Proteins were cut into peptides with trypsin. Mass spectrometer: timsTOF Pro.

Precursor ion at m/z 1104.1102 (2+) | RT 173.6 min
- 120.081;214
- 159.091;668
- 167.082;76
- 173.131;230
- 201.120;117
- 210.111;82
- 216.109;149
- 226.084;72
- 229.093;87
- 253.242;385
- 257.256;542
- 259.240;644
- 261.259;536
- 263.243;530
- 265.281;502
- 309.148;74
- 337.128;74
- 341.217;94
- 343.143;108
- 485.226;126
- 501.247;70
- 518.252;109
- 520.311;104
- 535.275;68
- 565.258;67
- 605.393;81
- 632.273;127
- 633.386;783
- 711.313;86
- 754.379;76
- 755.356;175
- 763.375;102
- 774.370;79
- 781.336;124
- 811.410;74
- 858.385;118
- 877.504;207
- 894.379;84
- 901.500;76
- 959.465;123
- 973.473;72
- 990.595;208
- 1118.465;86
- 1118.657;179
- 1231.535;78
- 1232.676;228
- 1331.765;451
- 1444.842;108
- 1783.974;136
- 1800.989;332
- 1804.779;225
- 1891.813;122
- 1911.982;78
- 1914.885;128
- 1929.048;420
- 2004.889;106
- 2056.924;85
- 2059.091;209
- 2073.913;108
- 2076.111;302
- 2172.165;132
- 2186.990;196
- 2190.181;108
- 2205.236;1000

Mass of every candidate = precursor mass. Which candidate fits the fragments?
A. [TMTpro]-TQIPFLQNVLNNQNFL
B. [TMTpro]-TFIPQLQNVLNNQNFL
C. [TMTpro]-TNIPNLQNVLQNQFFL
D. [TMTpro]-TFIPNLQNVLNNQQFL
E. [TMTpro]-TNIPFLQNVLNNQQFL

The answer is E. Count the b and y ions that match: 2 for A, 2 for B, 4 for C, 10 for D and 12 for E.

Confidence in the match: 0.99
Peak labels: 763.375 is y6, 520.311 is b2, 633.386 is b3, 877.504 is b5, 990.595 is b6, 1118.657 is b7, 1232.676 is b8, 1331.765 is b9, 1444.842 is b10, 1800.989 is b13, 1929.048 is b14, 2076.111 is b15, 518.252 is y4-NH3, 1783.974 is b13-NH3, 2059.091 is b15-NH3, 605.393 is a3, 120.081 is immonium F